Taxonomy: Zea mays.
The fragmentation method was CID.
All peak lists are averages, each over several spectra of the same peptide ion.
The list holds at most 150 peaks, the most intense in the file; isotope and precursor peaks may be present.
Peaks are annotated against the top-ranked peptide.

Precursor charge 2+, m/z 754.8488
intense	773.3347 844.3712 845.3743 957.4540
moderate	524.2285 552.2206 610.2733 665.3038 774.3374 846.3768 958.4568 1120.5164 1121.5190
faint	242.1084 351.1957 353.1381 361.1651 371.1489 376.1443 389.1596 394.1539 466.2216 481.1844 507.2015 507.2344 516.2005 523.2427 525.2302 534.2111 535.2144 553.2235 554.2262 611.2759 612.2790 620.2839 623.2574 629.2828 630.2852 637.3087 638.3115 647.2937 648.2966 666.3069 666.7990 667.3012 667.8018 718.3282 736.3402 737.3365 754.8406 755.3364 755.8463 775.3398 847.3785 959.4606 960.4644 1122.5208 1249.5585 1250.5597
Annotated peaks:
351.1957	y3 +GFK
466.2216	y4 +D
523.2427	y5 +G
610.2733	y6 +S
773.3347	y7 +Y
844.3712	y8 +A
957.4540	y9 +I
1120.5164	y10 +Y
1249.5585	y11 +E
389.1596	b4
552.2206	b5 +Y
665.3038	b6 +I
736.3402	b7 +A
666.7990	y12-H2O^2+
242.1084	b3-H2O
371.1489	b4-H2O
534.2111	b5-H2O
647.2937	b6-H2O
718.3282	b7-H2O
361.1651	a4
524.2285	a5
637.3087	a6
754.8406	prec^2+
376.1443	int(TEY-H2O)
394.1539	int(TEY)
481.1844	int(STEY)
507.2344	int(TEYI)
525.2302	a5 iso1
535.2144	b5-H2O iso1
553.2235	b5 iso1
554.2262	b5 iso2
611.2759	y6 iso1
612.2790	y6 iso2
638.3115	a6 iso1
648.2966	b6-H2O iso1
666.3069	b6 iso1
667.3012	y12-H2O^2+ iso1
667.8018	y12-H2O^2+ iso2
737.3365	b7 iso1
755.3364	prec^2+ iso1
755.8463	prec^2+ iso2
774.3374	y7 iso1
775.3398	y7 iso2
845.3743	y8 iso1
846.3768	y8 iso2
847.3785	y8 iso3
958.4568	y9 iso1
959.4606	y9 iso2
960.4644	y9 iso3
1121.5190	y10 iso1
1122.5208	y10 iso2
1250.5597	y11 iso1
Best hit: ASTEYIAYSGDGFK, probability 0.99
Mods: none
Elemental formula: C68H97N15O24
Calculated monoisotopic mass: 1507.6831 Da